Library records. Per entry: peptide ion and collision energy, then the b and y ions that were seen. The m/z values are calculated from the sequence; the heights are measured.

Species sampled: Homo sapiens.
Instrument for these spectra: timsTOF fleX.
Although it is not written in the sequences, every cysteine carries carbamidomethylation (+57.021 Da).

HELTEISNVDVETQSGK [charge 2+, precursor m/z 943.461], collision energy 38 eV
    380.19 | 712 b3
    481.24 | 632 b4
    520.27 | 333 y5
    610.28 | 655 b5
    649.32 | 253 y6
    723.37 | 999 b6
    748.38 | 873 y7
    810.40 | 264 b7
    962.48 | 333 y9
    1023.51 | 299 b9
    1076.52 | 310 y10
    1163.55 | 230 y11
    1237.61 | 241 b11
    1506.73 | 115 y14

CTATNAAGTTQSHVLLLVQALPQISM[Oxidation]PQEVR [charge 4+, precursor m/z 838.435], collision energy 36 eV
    600.81 | 506 y10^2+
    619.25 | 234 b6
    628.34 | 545 y5
    700.81 | 700 b14^2+
    775.38 | 130 y6
    813.90 | 895 b16^2+
    862.41 | 467 y7
    919.98 | 389 b18^2+
    975.49 | 779 y8
    1019.52 | 999 b20^2+
    1200.60 | 571 y10
    1384.73 | 117 y12

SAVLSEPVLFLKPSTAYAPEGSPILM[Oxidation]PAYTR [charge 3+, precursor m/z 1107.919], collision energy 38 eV
    587.30 | 968 b6
    607.32 | 999 y5
    684.36 | 458 b7
    691.41 | 770 b13^2+
    724.37 | 759 y13^2+
    754.36 | 448 y6
    759.88 | 791 y14^2+
    783.42 | 728 b8
    785.45 | 916 b15^2+
    820.97 | 406 b16^2+
    841.42 | 749 y15^2+
    867.44 | 468 y7
    876.93 | 395 y16^2+
    896.51 | 208 b9
    902.50 | 603 b17^2+
    938.02 | 958 b18^2+
    980.52 | 614 y8
    1019.50 | 739 y19^2+
    1043.58 | 427 b10
    1077.58 | 728 y9
    1079.58 | 458 b21^2+
    1123.09 | 635 b22^2+
    1140.09 | 552 y21^2+
    1156.66 | 812 b11
    1164.61 | 281 y10
    1171.62 | 770 b23^2+
    1213.62 | 520 y22^2+
    1221.63 | 260 y11
    1270.17 | 479 y23^2+
    1284.70 | 343 b25^2+
    1284.76 | 302 b12
    1350.67 | 250 y12
    1358.22 | 583 b26^2+
    1368.23 | 510 y25^2+
    1406.75 | 593 b27^2+
    1432.75 | 354 y26^2+
    1447.72 | 489 y13

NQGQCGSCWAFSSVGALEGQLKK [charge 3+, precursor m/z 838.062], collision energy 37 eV
    243.11 | 596 b2
    428.19 | 310 b4
    472.28 | 487 y9^2+
    516.35 | 76 y4
    565.33 | 478 y11^2+
    573.37 | 537 y5
    588.22 | 378 b5
    608.85 | 478 y12^2+
    682.38 | 462 y13^2+
    702.41 | 168 y6
    717.90 | 722 y14^2+
    732.27 | 84 b7
    815.50 | 210 y7
    886.54 | 445 y8
    890.96 | 394 y16^2+
    892.30 | 654 b8
    934.47 | 185 y17^2+
    943.56 | 890 y9
    962.98 | 999 y18^2+
    1042.63 | 764 y10
    1043.00 | 134 y19^2+
    1078.38 | 394 b9
    1107.03 | 554 y20^2+
    1129.66 | 487 y11
    1135.54 | 831 y21^2+
    1149.42 | 327 b10
    1216.69 | 218 y12
    1296.49 | 277 b11
    1363.76 | 159 y13

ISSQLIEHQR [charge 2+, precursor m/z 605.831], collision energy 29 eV
    416.21 | 623 b4
    529.30 | 705 b5
    682.36 | 458 y5
    795.45 | 999 y6
    908.48 | 917 b8
    923.51 | 588 y7
    1010.54 | 282 y8

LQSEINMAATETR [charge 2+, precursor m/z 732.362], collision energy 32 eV
    405.21 | 787 y3
    458.22 | 651 b4
    506.26 | 605 y4
    577.29 | 757 y5
    648.33 | 969 y6
    779.37 | 348 y7
    887.43 | 802 b8
    893.41 | 999 y8
    1006.50 | 818 y9
    1188.56 | 681 b11
    1222.57 | 787 y11